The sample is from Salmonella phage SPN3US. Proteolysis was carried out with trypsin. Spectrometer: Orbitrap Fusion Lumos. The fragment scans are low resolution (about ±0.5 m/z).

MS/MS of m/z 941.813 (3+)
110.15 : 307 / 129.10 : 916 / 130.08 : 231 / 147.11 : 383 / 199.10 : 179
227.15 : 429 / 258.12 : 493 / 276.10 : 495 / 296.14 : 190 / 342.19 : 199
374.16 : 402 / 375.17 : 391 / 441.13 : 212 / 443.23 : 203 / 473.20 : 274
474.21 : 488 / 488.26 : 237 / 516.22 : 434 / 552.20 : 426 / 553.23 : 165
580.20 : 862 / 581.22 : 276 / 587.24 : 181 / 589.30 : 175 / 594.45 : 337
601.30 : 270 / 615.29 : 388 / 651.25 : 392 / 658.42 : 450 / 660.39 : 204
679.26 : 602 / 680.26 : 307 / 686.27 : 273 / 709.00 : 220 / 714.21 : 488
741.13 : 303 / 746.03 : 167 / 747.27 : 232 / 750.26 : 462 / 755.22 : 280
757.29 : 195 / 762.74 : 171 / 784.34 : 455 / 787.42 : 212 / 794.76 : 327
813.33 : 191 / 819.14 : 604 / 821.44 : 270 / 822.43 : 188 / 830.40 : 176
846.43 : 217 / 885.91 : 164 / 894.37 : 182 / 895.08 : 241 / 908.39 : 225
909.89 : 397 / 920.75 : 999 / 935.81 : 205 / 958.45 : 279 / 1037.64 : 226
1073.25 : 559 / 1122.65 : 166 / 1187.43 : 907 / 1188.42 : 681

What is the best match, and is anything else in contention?
[Gln->pyro-Glu]-QLAM[Oxidation]HVAASKPEFVKPEDVSADVVEK
Confidence: 0.99

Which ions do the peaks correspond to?
imm(H): 110.15
y1-H2O+: 129.10
y1+: 147.11
y2+: 276.10
b3+: 296.14
y7++: 374.16
y3+: 375.17
b4+: 443.23
y4+: 474.21
b5+: 580.20
b5+ isotope: 581.22
y5+: 589.30
y11++: 594.45
y12++: 658.42
y6+: 660.39
b6+: 679.26
b6+ isotope: 680.26
b14-H2O++ or b21+++: 746.03
y7+: 747.27
b7+: 750.26
b14++: 755.22
b22+++: 784.34
b15++: 819.14
b8+: 821.44
y8+: 846.43
y16-NH3++ or y16-H2O++: 885.91
y16++: 894.37
b9+: 908.39
p-H2O+++: 935.81
y17++: 958.45
y19++: 1037.64
y20++: 1073.25
y21++: 1122.65
y11+: 1187.43
y11+ isotope: 1188.42

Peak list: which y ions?
y1, y2, y3, y4, y5, y6, y7, y8, y11, y12, y16, y17, y19, y20 and y21.